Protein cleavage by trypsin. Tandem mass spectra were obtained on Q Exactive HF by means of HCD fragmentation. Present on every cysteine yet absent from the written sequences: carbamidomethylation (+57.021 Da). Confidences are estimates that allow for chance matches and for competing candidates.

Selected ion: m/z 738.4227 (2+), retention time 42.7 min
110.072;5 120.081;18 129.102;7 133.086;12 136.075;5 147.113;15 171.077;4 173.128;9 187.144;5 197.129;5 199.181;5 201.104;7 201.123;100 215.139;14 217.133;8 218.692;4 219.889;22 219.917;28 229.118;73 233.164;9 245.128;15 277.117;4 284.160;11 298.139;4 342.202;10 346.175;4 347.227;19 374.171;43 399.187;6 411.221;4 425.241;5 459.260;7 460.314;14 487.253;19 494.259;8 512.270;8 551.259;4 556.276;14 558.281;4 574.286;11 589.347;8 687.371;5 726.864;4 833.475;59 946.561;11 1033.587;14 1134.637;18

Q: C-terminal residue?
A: Lysine (K).

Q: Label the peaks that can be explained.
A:
- y1 +K, 147.113
- y3 +SL, 347.227
- y4 +I, 460.314
- y5 +E, 589.347
- y7 +PF, 833.475
- y8 +L, 946.561
- y9 +S, 1033.587
- y10 +T, 1134.637
- b2 +DL, 229.118
- b3 +I, 342.202
- y1-H2O, 129.102
- b4-H2O, 425.241
- b5-H2O, 512.270
- a2, 201.123
- int IT-CO, 187.144
- int IT-H2O, 197.129
- int IT, 215.139
- int PF-CO, 217.133
- int PF, 245.128
- int FE, 277.117
- int PFE, 374.171
- int LPFE, 487.253
- int PFEIS, 574.286
- int PFEISL, 687.371
- immonium F, 120.081

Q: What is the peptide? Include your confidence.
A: DLITSLPFEISLK
Certainty: almost certain, 99%

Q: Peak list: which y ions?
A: y1, y3, y4, y5, y7, y8, y9 and y10.

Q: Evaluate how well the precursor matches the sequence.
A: Calculated m/z: 738.4214; error: +1.7 ppm.

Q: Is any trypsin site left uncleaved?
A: No.

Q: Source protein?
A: Cell division control protein 4 (CDC4, P07834), residues 273 to 285.